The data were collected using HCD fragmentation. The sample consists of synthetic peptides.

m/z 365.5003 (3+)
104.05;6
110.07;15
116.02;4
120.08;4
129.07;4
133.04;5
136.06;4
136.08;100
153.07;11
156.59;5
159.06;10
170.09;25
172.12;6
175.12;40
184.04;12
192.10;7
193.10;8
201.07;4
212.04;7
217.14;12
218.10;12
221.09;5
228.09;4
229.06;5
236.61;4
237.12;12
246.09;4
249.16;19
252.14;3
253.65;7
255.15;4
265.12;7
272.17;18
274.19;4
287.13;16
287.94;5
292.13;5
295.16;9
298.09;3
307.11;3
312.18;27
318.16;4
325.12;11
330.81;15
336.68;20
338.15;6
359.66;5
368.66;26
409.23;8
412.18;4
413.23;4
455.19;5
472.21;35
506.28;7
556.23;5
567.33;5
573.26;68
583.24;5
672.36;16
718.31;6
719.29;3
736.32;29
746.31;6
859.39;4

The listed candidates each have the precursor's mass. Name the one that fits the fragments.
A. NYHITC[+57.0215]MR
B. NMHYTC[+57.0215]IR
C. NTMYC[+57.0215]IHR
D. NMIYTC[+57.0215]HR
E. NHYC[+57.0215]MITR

Which one? D, NMIYTC[+57.0215]HR. Number of matched b and y ions: 1 for A, 2 for B, 3 for C, 10 for D and 1 for E.

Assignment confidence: 0.99
Peak labels:
104.05 imm. M
110.07 imm. H
133.04 imm. C(cam)
136.08 imm. Y
156.59 y2(2+)
175.12 y1
218.10 a2
228.09 y3-17(2+)
229.06 b2-17
236.61 y3(2+)
237.12 int YT-28
246.09 b2
265.12 int YT
287.13 y4(2+)
298.09 int C[+57.0215]H
312.18 y2
359.66 y5-18(2+)
368.66 y5(2+)
455.19 y3-17
472.21 y3
556.23 y4-17
573.26 y4
718.31 y5-18
719.29 y5-17
736.32 y5